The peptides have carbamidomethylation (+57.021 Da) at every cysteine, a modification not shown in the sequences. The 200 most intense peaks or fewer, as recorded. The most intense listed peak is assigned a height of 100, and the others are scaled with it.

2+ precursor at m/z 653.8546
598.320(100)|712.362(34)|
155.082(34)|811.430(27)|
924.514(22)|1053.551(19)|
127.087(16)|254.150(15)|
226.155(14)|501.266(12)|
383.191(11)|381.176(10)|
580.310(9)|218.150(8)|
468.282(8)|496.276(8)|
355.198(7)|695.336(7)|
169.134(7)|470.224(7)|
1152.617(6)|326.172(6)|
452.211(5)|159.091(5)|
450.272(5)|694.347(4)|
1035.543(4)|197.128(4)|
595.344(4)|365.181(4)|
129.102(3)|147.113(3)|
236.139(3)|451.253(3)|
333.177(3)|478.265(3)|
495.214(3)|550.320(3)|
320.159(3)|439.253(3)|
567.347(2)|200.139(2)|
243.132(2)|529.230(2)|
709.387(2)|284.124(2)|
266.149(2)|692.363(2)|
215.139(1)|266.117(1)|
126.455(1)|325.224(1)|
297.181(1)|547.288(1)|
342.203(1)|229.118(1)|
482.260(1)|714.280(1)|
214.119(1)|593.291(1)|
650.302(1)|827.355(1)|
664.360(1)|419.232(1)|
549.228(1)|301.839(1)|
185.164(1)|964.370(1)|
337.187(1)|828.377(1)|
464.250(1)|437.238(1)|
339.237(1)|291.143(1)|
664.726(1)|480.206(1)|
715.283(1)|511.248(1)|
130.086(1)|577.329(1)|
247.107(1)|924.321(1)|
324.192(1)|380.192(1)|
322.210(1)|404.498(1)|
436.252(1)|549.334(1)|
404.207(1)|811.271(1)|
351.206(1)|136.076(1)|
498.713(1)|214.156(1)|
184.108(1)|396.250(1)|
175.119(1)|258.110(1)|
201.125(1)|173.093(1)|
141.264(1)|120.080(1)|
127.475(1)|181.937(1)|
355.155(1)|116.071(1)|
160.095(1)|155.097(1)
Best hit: GPVELVNPPADAK (confidence 99%)
PTMs: none
Calculated mass: 1305.6929 Da
Explained intensity: 86%
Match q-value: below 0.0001
Protein match: tRNA-binding domain-containing protein (SMACR_01042, A0A8S8ZTN3)
Location: 323-335
Organism: Sordaria macrospora
Precursor neutral mass: 1305.695 Da
Interpreted peaks: 598.320 y6, 712.362 y7, 155.082 b2, 811.430 y8, 924.514 y9, 1053.551 y10, 127.087 a2, 254.150 b3, 226.155 a3, 501.266 y5, 383.191 b4, 381.176 int(PPAD), 580.310 y6-18, 218.150 y2, 468.282 a5, 496.276 b5, 355.198 a4, 695.336 y7-17, 169.134 int(PV-28), 1152.617 y11, 326.172 int(PVE), 452.211 int(PPADA), 694.347 y7-18, 1035.543 y10-18, 197.128 int(PV), 595.344 b6, 365.181 b4-18, 129.102 y1-18, 147.113 y1, 236.139 b3-18, 333.177 y3, 478.265 b5-18, 439.253 int(PVEL), 567.347 a6, 200.139 y2-18, 243.132 int(EL), 709.387 b7, 284.124 int(PAD), 266.149 int(PPA), 692.363 b7-17, 215.139 int(EL-28), 342.203 int(VEL), 229.118 int(VE), 214.119 int(VN), 130.086 y1-17, 577.329 b6-18, 324.192 int(VEL-18), 380.192 int(NPPA), 258.110 int(ADA), 201.125 y2-17

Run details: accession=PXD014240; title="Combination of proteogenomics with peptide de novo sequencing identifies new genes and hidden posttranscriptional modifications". The sample was obtained from Sordaria macrospora. Sample conditions: strain: R19027 (wild type); genotype: wild type; genome: PRJNA391581; material: mycelium; time: 7 days; medium: BMM liquid medium; method: trypsin digestion, pH 8. Digestion: trypsin.